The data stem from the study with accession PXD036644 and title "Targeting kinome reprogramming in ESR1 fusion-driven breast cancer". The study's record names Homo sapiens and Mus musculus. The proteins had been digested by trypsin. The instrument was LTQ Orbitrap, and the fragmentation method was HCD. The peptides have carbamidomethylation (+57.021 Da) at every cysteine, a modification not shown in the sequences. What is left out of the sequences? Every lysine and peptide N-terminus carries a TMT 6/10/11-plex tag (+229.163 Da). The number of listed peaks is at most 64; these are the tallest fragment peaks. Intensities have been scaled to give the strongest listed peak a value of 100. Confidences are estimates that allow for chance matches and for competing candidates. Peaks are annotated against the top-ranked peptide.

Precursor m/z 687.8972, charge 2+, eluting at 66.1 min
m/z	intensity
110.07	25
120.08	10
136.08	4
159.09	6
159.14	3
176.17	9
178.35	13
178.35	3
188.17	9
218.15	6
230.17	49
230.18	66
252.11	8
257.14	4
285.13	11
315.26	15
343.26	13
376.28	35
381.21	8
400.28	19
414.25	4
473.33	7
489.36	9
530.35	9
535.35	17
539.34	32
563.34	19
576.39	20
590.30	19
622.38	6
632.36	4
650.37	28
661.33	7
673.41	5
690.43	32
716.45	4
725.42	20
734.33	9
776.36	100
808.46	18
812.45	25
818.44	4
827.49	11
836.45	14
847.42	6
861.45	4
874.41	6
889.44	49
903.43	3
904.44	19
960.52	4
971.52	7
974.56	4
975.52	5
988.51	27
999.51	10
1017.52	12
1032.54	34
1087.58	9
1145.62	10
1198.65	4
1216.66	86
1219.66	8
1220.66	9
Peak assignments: 376.28 = y1+, 539.34 = y2+, 725.42 = y3+, 812.45 = y4+, 975.52 = y5+, 1032.54 = y6+, 343.26 = b1+, 400.28 = b2+, 563.34 = b3+, 650.37 = b4+, 836.45 = b5+, 999.51 = b6+, 632.36 = b4-H2O+, 818.44 = b5-H2O+, 315.26 = a1+, 535.35 = a3+, 622.38 = a4+, 808.46 = a5+, 971.52 = a6+, 136.08 = Imm-Y, 159.09 = Imm-W, 230.17 = whole tag
Possible peptides:
* IGYSWYK	90%
Molecular formula: C62[13C]8H101N11[15N]2O15 | Precursor error: +3.6 ppm | Explained intensity: 36% | Cleavages seen: 6 of 6 | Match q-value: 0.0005 | From protein: Cell adhesion molecule CEACAM6 (CEACAM6, P40199) | Taxon: Homo sapiens | Residues the ladder does not order: none
Likely also present: TGSDADLVVFHNSLK, 3+, precursor 687.72. Ions: 489.36 = y2+, 576.39 = y3+, 590.30 = b4+, 661.33 = b5+, 690.43 = y4+, 776.36 = b6+, 827.49 = y5+, 889.44 = b7+, 974.56 = y6+, 988.51 = b8+, 1087.58 = b9+